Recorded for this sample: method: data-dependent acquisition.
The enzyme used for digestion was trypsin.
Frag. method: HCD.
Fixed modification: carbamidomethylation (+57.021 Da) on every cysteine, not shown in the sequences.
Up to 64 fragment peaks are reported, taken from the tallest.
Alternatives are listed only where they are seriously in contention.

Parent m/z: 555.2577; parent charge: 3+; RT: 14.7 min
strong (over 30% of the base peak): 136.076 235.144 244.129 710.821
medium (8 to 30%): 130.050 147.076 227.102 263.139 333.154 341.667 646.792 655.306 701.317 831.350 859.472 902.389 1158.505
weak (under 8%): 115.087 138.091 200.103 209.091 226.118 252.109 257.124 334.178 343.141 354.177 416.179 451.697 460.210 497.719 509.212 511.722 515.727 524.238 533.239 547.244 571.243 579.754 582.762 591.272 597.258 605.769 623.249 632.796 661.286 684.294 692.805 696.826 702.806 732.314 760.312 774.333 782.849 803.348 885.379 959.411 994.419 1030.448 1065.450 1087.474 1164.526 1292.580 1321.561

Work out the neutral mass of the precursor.
1662.751 Da, which is the difference m/z − 1.00728 multiplied by 3.

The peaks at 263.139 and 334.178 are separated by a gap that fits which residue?
A gap of 71.039 fits alanine (A), residue mass 71.037.

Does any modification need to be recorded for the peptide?
No.

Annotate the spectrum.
{"y1": 147.076, "y2": 244.129, "y13(2+)": 701.317, "y14(2+)": 782.849, "b2": 263.139, "b3": 334.178, "b8": 885.379, "b9(2+)": 511.722, "b10(2+)": 547.244, "b11": 1164.526, "b11(2+)": 582.762, "b12": 1292.580, "b12(2+)": 646.792, "b13(2+)": 710.821, "y1-NH3": 130.050, "y2-H2O": 226.118, "y2-NH3": 227.102, "y3-H2O": 354.177, "y13-NH3(2+)": 692.805, "y14-NH3(2+)": 774.333, "a2": 235.144, "int AQ": 200.103, "int HN": 252.109, "int QQ": 257.124, "imm(Y)": 136.076}

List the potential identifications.
VYAGNEHNHAAQQPQ (prob. 0.99)

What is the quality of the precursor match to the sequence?
Error +0.8 ppm vs. calculated m/z 555.2572.

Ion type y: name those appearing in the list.
y1, y2, y13 and y14.

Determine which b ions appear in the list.
b2, b3, b8, b9, b10, b11, b12 and b13.

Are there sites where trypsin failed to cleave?
No missed cleavages.